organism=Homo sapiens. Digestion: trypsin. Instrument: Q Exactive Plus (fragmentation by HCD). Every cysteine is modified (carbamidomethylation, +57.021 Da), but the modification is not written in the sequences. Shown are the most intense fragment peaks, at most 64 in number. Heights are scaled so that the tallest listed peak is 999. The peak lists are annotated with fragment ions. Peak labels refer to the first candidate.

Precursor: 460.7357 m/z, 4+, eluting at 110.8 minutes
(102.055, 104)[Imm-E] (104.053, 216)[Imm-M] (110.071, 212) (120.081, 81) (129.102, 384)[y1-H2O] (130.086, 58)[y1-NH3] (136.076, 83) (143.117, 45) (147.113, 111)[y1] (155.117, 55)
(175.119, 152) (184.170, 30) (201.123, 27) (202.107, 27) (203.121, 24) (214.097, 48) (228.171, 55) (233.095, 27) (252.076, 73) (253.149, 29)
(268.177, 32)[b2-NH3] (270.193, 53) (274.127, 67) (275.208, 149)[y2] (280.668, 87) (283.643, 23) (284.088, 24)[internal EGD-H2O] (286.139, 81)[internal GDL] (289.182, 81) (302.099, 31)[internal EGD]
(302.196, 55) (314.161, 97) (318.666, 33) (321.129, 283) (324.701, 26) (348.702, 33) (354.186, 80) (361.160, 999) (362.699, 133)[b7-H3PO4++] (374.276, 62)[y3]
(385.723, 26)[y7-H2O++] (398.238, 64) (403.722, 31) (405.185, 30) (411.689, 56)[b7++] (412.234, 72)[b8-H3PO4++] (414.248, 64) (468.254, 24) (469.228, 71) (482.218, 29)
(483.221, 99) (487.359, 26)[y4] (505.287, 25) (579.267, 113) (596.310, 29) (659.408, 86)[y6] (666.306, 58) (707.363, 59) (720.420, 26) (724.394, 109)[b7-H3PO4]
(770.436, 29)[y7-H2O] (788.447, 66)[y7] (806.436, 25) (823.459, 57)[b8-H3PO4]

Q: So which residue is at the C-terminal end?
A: It is lysine (K).

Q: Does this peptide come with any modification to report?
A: Yes: phosphorylation on S5.

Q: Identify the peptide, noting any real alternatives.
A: KRPAS(ph)MAVMEGDLVKK
Conf.: 99%